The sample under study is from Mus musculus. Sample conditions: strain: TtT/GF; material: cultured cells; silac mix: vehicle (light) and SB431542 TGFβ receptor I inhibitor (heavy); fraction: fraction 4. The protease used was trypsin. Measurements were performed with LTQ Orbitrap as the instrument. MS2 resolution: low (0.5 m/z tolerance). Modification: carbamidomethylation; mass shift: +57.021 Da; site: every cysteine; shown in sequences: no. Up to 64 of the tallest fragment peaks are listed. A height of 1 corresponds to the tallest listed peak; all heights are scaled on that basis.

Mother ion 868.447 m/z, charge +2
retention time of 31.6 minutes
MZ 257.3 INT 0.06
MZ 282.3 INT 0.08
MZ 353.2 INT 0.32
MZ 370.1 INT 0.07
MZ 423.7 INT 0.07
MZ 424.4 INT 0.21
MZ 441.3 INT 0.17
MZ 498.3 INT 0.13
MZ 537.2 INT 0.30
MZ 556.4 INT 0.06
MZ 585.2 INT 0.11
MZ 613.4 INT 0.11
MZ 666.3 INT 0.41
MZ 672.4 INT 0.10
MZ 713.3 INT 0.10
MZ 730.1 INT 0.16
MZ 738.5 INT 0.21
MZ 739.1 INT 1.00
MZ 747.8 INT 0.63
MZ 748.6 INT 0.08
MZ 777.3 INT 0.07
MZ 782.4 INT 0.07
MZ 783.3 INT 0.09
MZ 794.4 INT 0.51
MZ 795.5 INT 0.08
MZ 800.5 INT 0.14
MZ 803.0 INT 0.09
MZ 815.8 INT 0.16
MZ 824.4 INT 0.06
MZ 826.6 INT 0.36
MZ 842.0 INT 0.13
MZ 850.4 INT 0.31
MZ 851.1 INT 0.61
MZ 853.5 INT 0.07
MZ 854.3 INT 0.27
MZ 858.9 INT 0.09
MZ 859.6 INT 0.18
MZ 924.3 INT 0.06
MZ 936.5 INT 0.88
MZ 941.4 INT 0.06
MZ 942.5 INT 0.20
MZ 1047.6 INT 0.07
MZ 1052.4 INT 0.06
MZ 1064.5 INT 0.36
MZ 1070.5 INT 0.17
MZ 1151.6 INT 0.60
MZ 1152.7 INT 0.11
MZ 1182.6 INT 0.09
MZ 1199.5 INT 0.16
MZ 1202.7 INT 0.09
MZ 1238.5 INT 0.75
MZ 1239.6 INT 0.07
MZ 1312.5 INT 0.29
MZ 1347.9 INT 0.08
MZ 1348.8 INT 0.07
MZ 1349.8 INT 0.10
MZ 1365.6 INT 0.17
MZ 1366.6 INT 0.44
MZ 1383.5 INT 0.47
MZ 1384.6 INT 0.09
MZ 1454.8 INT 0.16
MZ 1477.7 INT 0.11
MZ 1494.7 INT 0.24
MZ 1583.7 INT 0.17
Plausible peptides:
* LQQQSSQAAQELAAEK(+6) (99%)
Modified residues: a heavy SILAC label on K16; Elemental formula: C65[13C]6H120N22O28; Calculated monoisotopic mass: 1734.8844 Da; Matched intensity: 68%; Bond coverage: 13 of 15; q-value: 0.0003; Protein: Early endosome antigen 1 (Eea1, Q8BL66); Neutral mass: 1734.879 Da
Explained peaks: 936.5 [y9], 1238.5 [y12], 747.8 [y14^2], 1151.6 [y11], 794.4 [y7], 1383.5 [b13], 1366.6 [y13], 666.3 [y6], 1064.5 [y10], 353.2 [y3], 537.2 [y5], 1312.5 [b12], 854.3 [b8-NH3], 1494.7 [y14], 942.5 [b9], 859.6 [parent-H2O^2], 1070.5 [b10], 1365.6 [b13-H2O], 1583.7 [b15], 1199.5 [b11], 1454.8 [b14], 800.5 [b7], 498.3 [b4], 1152.7 [y11 M+1], 1477.7 [y14-NH3], 585.2 [b5], 672.4 [b6], 803.0 [y15-H2O^2], 1384.6 [b13 M+1], 783.3 [b7-NH3], 282.3 [y2], 795.5 [y7 M+1], 1239.6 [y12 M+1], 370.1 [b3], 782.4 [b7-H2O], 777.3 [y7-NH3], 853.5 [b8-H2O], 1047.6 [y10-NH3], 1052.4 [b10-H2O], 924.3 [b9-H2O]